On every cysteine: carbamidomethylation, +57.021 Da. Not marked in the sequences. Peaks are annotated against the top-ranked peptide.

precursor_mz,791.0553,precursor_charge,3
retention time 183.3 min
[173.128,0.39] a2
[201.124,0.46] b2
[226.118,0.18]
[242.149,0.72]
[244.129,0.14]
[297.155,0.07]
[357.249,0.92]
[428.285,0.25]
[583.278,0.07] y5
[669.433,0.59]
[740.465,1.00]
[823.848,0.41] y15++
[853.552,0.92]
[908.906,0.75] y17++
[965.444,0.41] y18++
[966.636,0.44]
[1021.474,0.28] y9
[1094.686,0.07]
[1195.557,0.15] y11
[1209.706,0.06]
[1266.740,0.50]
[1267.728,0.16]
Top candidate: SIIQIGLSCGFSSGPHFSSAYR (90%)
Modified residues: only the fixed ones
Molecular formula: C105H159N29O32S
Calculated monoisotopic mass: 2370.1427 Da
Mass error: +0.6 ppm
Matched intensity: 33%
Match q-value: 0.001
Protein: Transcriptional regulator, AraC family (PP_4482, Q88EI1)
Protein positions: 275-296
Organism: Pseudomonas putida
Measured neutral mass: 2370.144 Da
Order not fixed by the main ion series: S1-I2, I3-Q4, G6-L7, S8-F11, G14-F17, S18-R22
Probably mixed in: GVSAGDQLIAGALAPIK [z=2] - b3 244.13, y3 357.25, y4 428.29, y8 740.47, y10 966.64, y11 1094.69, y12 1209.71, y13 1266.74

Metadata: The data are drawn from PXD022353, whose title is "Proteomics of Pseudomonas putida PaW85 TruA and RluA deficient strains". Species: Pseudomonas putida KT2440. Sample conditions: strain: PaW85 (KT2440 isogenic); material: whole cells; genotype: rluA deletion; medium: M9 glucose + casamino acids; time: mid-log phase. Digest: trypsin. Measured on LTQ Orbitrap XL.